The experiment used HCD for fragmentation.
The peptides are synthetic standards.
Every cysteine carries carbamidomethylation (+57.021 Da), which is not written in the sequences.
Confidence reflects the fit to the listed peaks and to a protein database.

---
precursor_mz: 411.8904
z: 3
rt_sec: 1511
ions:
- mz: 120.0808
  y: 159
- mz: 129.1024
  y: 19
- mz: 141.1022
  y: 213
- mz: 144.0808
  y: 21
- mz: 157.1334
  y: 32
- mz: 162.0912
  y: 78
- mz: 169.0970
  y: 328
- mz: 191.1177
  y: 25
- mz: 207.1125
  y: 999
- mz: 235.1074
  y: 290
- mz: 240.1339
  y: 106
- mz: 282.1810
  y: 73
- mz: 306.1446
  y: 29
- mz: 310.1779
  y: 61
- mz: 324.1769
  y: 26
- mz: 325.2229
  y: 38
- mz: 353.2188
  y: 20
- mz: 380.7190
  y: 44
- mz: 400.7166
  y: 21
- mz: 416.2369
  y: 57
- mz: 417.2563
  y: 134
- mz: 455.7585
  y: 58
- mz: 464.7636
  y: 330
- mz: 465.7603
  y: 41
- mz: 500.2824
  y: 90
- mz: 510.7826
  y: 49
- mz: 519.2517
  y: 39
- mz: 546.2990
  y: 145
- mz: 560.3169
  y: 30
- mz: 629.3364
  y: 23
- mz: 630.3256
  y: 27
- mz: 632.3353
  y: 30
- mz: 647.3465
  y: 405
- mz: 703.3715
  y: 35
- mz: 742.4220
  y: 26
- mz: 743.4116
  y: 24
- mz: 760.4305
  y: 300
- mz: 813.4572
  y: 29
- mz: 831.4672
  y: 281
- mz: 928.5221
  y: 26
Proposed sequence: SFAPALTEGRGK
Confidence: confident
Other contenders: none found
Modified residues: none
Elemental formula: C54H88N16O17
Backbone bonds with an ion: 7 of 11
Matched peaks: 120.0808 -> F immonium, 129.1024 -> y1-H2O, 141.1022 -> int(AP-CO), 169.0970 -> int(AP), 207.1125 -> a2, 235.1074 -> b2, 240.1339 -> int(APA), 282.1810 -> int(PAL), 306.1446 -> b3, 310.1779 -> y9 3+, 324.1769 -> y6 2+, 353.2188 -> int(APAL), 380.7190 -> y7 2+, 416.2369 -> y8 2+, 417.2563 -> y4, 455.7585 -> y9-H2O 2+, 464.7636 -> y9 2+, 500.2824 -> y10 2+, 546.2990 -> y5, 629.3364 -> y6-H2O, 630.3256 -> y6-NH3, 647.3465 -> y6, 742.4220 -> y7-H2O, 760.4305 -> y7, 813.4572 -> y8-H2O, 831.4672 -> y8, 928.5221 -> y9